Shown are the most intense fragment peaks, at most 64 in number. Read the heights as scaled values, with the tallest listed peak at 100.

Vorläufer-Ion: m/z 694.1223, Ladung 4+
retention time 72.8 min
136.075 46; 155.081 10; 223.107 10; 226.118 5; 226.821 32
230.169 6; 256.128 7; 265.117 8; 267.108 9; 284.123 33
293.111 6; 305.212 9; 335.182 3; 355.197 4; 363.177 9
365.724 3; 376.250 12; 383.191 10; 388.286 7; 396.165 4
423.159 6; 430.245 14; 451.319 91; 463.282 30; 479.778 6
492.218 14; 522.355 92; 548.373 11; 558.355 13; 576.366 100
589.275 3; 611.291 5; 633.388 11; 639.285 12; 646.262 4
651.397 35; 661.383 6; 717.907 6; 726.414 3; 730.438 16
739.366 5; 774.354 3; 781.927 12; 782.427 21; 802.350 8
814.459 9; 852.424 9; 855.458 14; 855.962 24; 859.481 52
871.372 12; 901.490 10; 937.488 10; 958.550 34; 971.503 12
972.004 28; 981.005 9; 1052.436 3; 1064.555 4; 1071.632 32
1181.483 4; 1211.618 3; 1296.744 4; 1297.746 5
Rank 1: [TMTpro]-ASLPGEVIPQHEFYSYEAK[TMTpro], probability 99%
Molecular formula: C116[13C]14H195N25[15N]4O37 | Theoretical neutral mass: 2772.4620 Da | Precursor error: -0.7 ppm | Protein match: D-alanine--D-alanine ligase (ddl, Q6MQ94) | Protein's organism: Bdellovibrio bacteriovorus | Order not fixed by the main ion series: P4-G5, P9-Q10, H11-E12
Matched peaks:
136.075 46 (Y immonium); 155.081 10 (internal-PG); 223.107 10 (?); 226.118 5 (internal-PQ); 226.821 32 (?)
230.169 6 (?); 256.128 7 (?); 265.117 8 (internal-YE-CO); 267.108 9 (internal-HE); 284.123 33 (internal-PGE)
293.111 6 (internal-YE); 305.212 9 (intact tag); 335.182 3 (?); 355.197 4 (internal-SLPG); 363.177 9 (internal-PQH)
365.724 3 (?); 376.250 12 (b1); 383.191 10 (internal-PGEV); 388.286 7 (?); 396.165 4 (?)
423.159 6 (?); 430.245 14 (?); 451.319 91 (y1); 463.282 30 (b2); 479.778 6 (?)
492.218 14 (internal-PQHE); 522.355 92 (y2); 548.373 11 (a3); 558.355 13 (b3-H2O); 576.366 100 (b3)
589.275 3 (?); 611.291 5 (?); 633.388 11 (y3-H2O); 639.285 12 (internal-PQHEF); 646.262 4 (?)
651.397 35 (y3); 661.383 6 (?); 717.907 6 (?); 726.414 3 (?); 730.438 16 (b5)
739.366 5 (y9(2+)); 774.354 3 (?); 781.927 12 (b12(2+)); 782.427 21 (b12(2+) iso1); 802.350 8 (internal-PQHEFY)
814.459 9 (y4); 852.424 9 (?); 855.458 14 (b13(2+)); 855.962 24 (b13(2+) iso1); 859.481 52 (b6)
871.372 12 (?); 901.490 10 (y5); 937.488 10 (?); 958.550 34 (b7); 971.503 12 (b15-H2O(2+))
972.004 28 (?); 981.005 9 (?); 1052.436 3 (?); 1064.555 4 (y6); 1071.632 32 (b8)
1181.483 4 (?); 1211.618 3 (y7); 1296.744 4 (b10); 1297.746 5 (b10 iso1)

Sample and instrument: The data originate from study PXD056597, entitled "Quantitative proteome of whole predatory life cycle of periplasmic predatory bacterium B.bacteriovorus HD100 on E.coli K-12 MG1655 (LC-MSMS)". Organism of origin: Bdellovibrio bacteriovorus HD100. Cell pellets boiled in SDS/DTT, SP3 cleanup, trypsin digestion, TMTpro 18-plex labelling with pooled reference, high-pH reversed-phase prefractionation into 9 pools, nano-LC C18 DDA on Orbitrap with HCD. The proteins were cleaved with trypsin. Data were collected on Orbitrap Fusion Lumos.